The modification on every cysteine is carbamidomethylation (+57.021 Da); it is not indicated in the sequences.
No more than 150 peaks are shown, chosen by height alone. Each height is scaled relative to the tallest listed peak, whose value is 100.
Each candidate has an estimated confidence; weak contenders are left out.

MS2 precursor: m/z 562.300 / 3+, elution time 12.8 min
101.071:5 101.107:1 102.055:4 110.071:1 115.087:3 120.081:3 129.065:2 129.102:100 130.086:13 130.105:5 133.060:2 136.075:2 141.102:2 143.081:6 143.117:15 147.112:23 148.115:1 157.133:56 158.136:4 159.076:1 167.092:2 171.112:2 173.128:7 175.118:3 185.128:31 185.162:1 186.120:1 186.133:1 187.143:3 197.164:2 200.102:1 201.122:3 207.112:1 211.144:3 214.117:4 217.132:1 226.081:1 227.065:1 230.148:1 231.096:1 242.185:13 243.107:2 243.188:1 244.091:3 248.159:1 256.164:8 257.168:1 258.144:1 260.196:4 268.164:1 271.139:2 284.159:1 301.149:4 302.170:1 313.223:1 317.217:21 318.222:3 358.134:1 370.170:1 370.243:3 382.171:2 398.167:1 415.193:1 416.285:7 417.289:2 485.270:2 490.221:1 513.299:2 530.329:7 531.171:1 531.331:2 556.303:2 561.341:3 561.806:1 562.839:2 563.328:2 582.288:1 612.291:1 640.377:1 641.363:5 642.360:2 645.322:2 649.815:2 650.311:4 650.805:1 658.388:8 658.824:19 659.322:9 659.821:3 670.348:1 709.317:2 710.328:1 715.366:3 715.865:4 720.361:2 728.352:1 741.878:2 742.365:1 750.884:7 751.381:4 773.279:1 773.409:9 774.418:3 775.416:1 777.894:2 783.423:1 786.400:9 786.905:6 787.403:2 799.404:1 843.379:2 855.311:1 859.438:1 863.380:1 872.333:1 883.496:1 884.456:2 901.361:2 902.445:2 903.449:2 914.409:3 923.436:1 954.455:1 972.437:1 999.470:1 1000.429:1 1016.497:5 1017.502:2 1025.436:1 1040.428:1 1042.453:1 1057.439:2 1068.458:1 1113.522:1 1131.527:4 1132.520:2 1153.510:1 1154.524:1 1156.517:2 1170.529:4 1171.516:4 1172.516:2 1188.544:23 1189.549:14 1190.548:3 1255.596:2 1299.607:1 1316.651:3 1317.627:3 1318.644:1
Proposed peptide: IAALKGDNEDQNVGIK 99%
Modified residues: none; Formula: C71H121N21O26; Monoisotopic mass: 1683.8792 Da; Bonds covered: 14 of 15; Neutral mass: 1683.878 Da
Fragment annotation: 101.071 is imm(Q) | 101.107 is imm(K) | 102.055 is imm(E) | 115.087 is int(AA-CO) | 129.102 is y1-H2O | 130.086 is y1-NH3 | 130.105 is y1-H2O iso1 | 143.081 is int(AA) | 143.117 is int(GI-CO) | 147.112 is y1 | 148.115 is y1 iso1 | 157.133 is a2 | 158.136 is a2 iso1 | 171.112 is int(GI) | 185.128 is b2 | 186.133 is b2 iso1 | 214.117 is int(NV) | 226.081 is int(NE-H2O) | 242.185 is y2-H2O | 243.107 is int(QN) | 243.188 is y2-H2O iso1 | 244.091 is int(NE) | 256.164 is b3 | 257.168 is b3 iso1 | 260.196 is y2 | 271.139 is int(NVG) | 301.149 is int(KGD) | 313.223 is int(ALK) | 317.217 is y3 | 318.222 is y3 iso1 | 358.134 is int(DQN) | 370.243 is int(ALKG) | 415.193 is int(KGDN) | 416.285 is y4 | 417.289 is y4 iso1 | 513.299 is y5-NH3 | 530.329 is y5 | 531.331 is y5 iso1 | 641.363 is y6-NH3 | 649.815 is y12-H2O++ | 650.311 is y12-NH3++ | 658.388 is y6 | 658.824 is y12++ | 659.322 is y12++ iso1 | 659.821 is y12++ iso2 | 715.366 is y13++ | 715.865 is y13++ iso1 | 741.878 is y14-H2O++ | 742.365 is y14-NH3++ | 750.884 is y14++ | 751.381 is y14++ iso1 | 773.409 is y7 | 774.418 is y7 iso1 | 775.416 is y7 iso2 | 777.894 is y15-NH3++ | 786.400 is y15++ | 786.905 is y15++ iso1 | 787.403 is y15++ iso2 | 999.470 is y9-NH3 | 1016.497 is y9 | 1017.502 is y9 iso1 | 1113.522 is y10-H2O | 1131.527 is y10 | 1170.529 is y11-H2O | 1171.516 is y11-NH3 | 1172.516 is y11-NH3 iso1 | 1188.544 is y11 | 1189.549 is y11 iso1 | 1190.548 is y11 iso2 | 1299.607 is y12-NH3

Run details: Digestion protease: trypsin. Instrument used: Q Exactive HF. Fragmentation used: HCD.